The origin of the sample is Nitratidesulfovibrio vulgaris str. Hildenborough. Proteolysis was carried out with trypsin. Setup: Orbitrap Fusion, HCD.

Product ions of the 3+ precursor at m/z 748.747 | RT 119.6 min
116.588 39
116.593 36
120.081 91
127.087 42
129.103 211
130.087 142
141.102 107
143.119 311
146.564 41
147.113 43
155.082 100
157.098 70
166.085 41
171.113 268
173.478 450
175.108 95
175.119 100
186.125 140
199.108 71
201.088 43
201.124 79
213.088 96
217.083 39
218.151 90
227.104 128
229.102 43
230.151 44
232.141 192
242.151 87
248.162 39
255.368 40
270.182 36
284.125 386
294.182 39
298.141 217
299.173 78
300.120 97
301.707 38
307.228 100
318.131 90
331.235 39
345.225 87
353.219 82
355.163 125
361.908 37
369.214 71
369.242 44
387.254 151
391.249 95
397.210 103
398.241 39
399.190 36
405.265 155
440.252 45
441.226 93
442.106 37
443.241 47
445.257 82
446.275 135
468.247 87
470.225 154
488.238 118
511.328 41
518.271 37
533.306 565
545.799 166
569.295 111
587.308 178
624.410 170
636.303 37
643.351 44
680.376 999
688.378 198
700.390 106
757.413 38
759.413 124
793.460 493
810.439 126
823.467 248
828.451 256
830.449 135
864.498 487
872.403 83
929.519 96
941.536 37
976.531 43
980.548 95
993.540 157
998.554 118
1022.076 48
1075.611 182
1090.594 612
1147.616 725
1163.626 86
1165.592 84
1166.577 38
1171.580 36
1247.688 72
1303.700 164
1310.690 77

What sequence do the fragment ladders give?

From precursor m/z 748.747 and charge 3+, the neutral mass comes to 2243.219 Da.

y series, read from the C-terminus, beginning at water plus a proton (19.018):
y1 175.119: +156.101 = R
y2 232.141: +57.022 = G
y3 345.225: +113.084 = L/I
y4 446.275: +101.050 = T
y5 533.306: +87.031 = S
y6 680.376: +147.070 = F
y7 793.460: +113.084 = L/I
y8 864.498: +71.038 = A
y9 993.540: +129.042 = E
y10 1090.594: +97.054 = P
y11 1147.616: +57.022 = G
y 1303.700: +156.084 = a mass that would fit R, or G + V
Delta (MH+ - last y): 940.53 = an unresolved gap

We read the b series from the N-terminus, starting from a proton (1.007):
b2 171.113: +170.106 = a mass that would fit A + V, or G + L/I
b 488.238: +317.125 = a mass that would fit M + W
b 587.308: +99.070 = V
b 700.390: +113.082 = L/I
b 757.413: +57.023 = G
b 828.451: +71.038 = A
b 941.536: +113.085 = L/I
b 998.554: +57.018 = G

b 998.554 plus y 1147.616 differs from the neutral mass plus two protons by 99.06 = V

These singly charged ions give only part of the sequence: <gap 170.106><gap 317.125>VLGALGVGPEALFSTLGR. Read L as L or I.

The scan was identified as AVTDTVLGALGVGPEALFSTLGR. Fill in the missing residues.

170.106 Da is AV, whose residues add up to 170.106.
317.125 Da is TDT, whose residues add up to 317.122.
The whole peptide comes to 2243.216 Da, against 2243.219 measured.

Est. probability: 99%
Fragment assignments: 175.119 [y1], 232.141 [y2], 345.225 [y3], 446.275 [y4], 533.306 [y5], 680.376 [y6], 793.460 [y7], 864.498 [y8], 993.540 [y9], 1090.594 [y10], 545.799 [y10^2], 1147.616 [y11], 1303.700 [y13], 171.113 [b2], 488.238 [b5], 587.308 [b6], 700.390 [b7], 757.413 [b8], 828.451 [b9], 941.536 [b10], 998.554 [b11], 643.351 [y13-H2O^2], 470.225 [b5-H2O], 569.295 [b6-H2O], 810.439 [b9-H2O], 980.548 [b11-H2O], 143.119 [a2], 127.087 [internal GP-CO], 129.103 [internal GV-CO], 155.082 [internal GP], 157.098 [internal GV], 199.108 [internal PE-CO], 201.088 [internal EA], 201.124 [internal VT], 217.083 [internal TD], 227.104 [internal PE], 242.151 [internal LGA], 270.182 [internal VLG], 284.125 [internal GPE], 298.141 [internal PEA], 299.173 [internal GALG], 300.120 [internal TDT-H2O], 318.131 [internal TDT], 355.163 [internal GPEA], 120.081 [F immonium]